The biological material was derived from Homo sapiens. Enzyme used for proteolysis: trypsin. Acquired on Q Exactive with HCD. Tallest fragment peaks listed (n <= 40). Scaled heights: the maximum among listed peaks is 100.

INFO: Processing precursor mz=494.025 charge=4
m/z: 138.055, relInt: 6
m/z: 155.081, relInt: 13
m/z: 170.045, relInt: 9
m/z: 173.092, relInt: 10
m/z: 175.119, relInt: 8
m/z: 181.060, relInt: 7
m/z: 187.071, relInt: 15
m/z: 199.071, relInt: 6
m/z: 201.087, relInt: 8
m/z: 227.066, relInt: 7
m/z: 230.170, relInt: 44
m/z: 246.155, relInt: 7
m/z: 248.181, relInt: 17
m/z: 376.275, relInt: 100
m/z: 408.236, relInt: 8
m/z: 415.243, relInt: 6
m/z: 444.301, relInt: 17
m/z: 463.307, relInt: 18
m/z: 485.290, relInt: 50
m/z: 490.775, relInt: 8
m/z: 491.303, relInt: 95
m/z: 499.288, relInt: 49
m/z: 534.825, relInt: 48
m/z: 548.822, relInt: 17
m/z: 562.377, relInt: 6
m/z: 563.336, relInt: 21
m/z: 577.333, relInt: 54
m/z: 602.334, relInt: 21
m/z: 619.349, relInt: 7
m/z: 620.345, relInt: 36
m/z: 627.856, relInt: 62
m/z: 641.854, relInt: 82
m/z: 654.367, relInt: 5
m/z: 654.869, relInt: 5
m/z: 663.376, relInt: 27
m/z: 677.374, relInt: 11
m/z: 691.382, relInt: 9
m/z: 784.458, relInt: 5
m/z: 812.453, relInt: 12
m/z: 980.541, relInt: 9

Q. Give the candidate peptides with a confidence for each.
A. GPPRPRPAPAVGEAEDK[TMT6plex] - 99%

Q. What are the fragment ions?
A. 376.275 = y1, 491.303 = y2, 641.854 = b13++, 577.333 = b12++, 499.288 = b10++, 230.170 = intact tag, 620.345 = y3, 602.334 = y3-H2O, 548.822 = b11++, 187.071 = int. GE, 155.081 = b2, 812.453 = b8-NH3, 677.374 = b14++, 173.092 = int. EA-CO, 691.382 = y4, 980.541 = b10-NH3, 490.775 = b10-NH3++, 201.087 = int. EA, 408.236 = b4, 246.155 = y2++, 415.243 = b8++

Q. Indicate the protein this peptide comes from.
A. Y-box-binding protein 3 (YBX3, P16989), residues 295 to 311.

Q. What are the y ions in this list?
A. y1, y2, y3 and y4.

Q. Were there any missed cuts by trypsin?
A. None were missed.

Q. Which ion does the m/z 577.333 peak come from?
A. For m/z 577.333, the assignment is b12++: the first 12 residues (GPPRPRPAPAVG), charge 2+.